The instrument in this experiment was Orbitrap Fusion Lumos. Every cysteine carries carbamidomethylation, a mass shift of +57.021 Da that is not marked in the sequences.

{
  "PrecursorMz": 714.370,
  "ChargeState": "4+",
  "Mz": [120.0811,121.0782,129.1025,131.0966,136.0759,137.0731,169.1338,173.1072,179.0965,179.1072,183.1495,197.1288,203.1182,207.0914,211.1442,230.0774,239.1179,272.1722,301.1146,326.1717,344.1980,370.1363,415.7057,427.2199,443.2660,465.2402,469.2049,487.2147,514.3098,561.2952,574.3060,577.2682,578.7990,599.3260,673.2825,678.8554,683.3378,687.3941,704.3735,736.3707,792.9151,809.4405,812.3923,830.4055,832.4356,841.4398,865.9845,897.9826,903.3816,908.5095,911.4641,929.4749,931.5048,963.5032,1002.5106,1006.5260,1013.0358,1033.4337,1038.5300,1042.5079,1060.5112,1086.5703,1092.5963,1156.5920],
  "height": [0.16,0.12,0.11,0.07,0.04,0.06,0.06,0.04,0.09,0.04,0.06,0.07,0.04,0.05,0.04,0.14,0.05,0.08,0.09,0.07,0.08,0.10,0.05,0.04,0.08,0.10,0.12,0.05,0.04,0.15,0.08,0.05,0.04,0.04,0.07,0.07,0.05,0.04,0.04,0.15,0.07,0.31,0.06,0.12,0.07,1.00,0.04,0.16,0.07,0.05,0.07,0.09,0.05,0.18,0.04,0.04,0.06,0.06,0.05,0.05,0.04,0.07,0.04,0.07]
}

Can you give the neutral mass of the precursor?
In daltons, 2853.451, from (m/z − 1.00728) × 4.

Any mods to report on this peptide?
The answer is yes: oxidation on M18.

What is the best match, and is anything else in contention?
- NDASVPVFVMLPLDTVTM[Oxidation]SGHLNKPR [99%]

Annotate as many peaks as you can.
imm F at 120.0811, VP-CO internal at 169.1338, LP-CO internal at 183.1495, VP internal at 197.1288, LP internal at 211.1442, b2 at 230.0774, y2 at 272.1722, b3 at 301.1146, PLD internal at 326.1717, PVF internal at 344.1980, b4-H2O at 370.1363, PLDT internal at 427.2199, VPVF internal at 443.2660, b5-H2O at 469.2049, b5 at 487.2147, y4 at 514.3098, y15+++ at 561.2952, PVFVM internal at 574.3060, y10++ at 578.7990, y12++ at 678.8554, b7 at 683.3378, PVFVML internal at 687.3941, y13-CH4SO++ at 704.3735, y13++ at 736.3707, y14++ at 792.9151, y15-CH4SO++ at 809.4405, b8-H2O at 812.3923, b8 at 830.4055, y15-H2O++ at 832.4356, y15++ at 841.4398, y16-CH4SO++ at 865.9845, y16++ at 897.9826, y8 at 908.5095, b9-H2O at 911.4641, b9 at 929.4749, y17-CH4SO++ at 931.5048, y17++ at 963.5032, y18++ at 1013.0358, b10-H2O at 1042.5079, b10 at 1060.5112, y19++ at 1086.5703, y10-CH4SO at 1092.5963, y10 at 1156.5920

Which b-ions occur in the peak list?
b2, b3, b5, b7, b8, b9 and b10.

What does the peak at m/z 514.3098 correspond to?
m/z 514.3098 represents y4, namely the last 4 residues (NKPR), charge 1+.

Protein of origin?
Beta-amylase 3, chloroplastic (BAM3, O23553), residues 82 to 107.

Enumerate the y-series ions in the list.
y2, y4, y8, y10, y12, y13, y14, y15, y16, y17, y18 and y19.